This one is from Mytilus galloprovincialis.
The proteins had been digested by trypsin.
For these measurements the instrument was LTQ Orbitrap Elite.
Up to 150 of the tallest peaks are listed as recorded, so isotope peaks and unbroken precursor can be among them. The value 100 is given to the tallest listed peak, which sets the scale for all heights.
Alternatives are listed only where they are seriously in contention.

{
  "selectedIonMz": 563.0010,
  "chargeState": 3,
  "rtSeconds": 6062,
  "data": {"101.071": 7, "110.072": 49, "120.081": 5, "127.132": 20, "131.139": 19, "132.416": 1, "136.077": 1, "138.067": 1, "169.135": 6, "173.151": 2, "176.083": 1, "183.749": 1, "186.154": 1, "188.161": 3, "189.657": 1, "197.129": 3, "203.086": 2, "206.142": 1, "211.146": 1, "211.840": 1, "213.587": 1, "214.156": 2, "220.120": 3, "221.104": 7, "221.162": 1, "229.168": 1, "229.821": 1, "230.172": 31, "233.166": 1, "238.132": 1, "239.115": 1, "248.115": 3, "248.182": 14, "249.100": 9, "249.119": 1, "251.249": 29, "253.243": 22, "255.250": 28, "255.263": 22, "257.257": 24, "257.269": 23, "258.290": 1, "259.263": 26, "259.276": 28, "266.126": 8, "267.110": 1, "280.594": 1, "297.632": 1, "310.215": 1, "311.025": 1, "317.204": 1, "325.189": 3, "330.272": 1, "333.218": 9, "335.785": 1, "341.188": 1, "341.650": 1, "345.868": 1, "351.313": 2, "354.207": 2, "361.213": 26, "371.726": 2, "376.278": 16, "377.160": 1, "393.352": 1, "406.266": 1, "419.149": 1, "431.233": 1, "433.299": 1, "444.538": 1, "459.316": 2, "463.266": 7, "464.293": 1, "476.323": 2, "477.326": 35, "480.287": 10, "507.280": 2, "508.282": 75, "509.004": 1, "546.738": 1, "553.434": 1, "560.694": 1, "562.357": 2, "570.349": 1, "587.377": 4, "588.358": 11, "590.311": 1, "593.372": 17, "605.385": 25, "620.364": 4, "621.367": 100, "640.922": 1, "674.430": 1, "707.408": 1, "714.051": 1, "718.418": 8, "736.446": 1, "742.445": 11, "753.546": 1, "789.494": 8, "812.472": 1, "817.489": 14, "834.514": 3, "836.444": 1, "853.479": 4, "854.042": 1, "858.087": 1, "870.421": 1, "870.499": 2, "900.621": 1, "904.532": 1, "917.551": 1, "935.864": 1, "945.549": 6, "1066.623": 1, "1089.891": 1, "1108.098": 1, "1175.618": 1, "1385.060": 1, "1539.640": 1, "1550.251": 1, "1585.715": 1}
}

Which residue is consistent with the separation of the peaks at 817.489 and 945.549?
Observed difference: 128.060. Matching residue: glutamine (Q). Residue mass: 128.059.

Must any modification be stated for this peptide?
Yes. Modification list: a TMT 6/10/11-plex tag on the N-terminus and a TMT 6/10/11-plex tag on K10.

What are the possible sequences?
(+229.16)-MFLPVQHQTK(+229.16)
Posterior probability: 99%

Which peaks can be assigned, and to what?
376.278 y1 | 477.326 y2 | 605.385 y3 | 742.445 y4 | 371.726 y4^2 | 870.499 y5 | 1066.623 y7 | 361.213 b1 | 508.282 b2 | 621.367 b3 | 718.418 b4 | 817.489 b5 | 945.549 b6 | 459.316 y2-H2O | 587.377 y3-H2O | 588.358 y3-NH3 | 853.479 y5-NH3 | 333.218 a1 | 480.287 a2 | 593.372 a3 | 789.494 a5 | 917.551 a6 | 169.135 internal-PV-CO | 197.129 internal-PV | 211.146 internal-LP | 238.132 internal-QH-CO | 266.126 internal-QH | 310.215 internal-LPV | 325.189 internal-PVQ | 590.311 internal-PVQHQ | 101.071 imm(Q) | 110.072 imm(H) | 120.081 imm(F) | 230.172 whole tag | 127.132 reporter ion | 131.139 reporter ion

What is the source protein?
BTB domain-containing protein (MGAL_10B058569, A0A8B6GD11), residues 105 to 114; it is shared, with other genes numbering 1.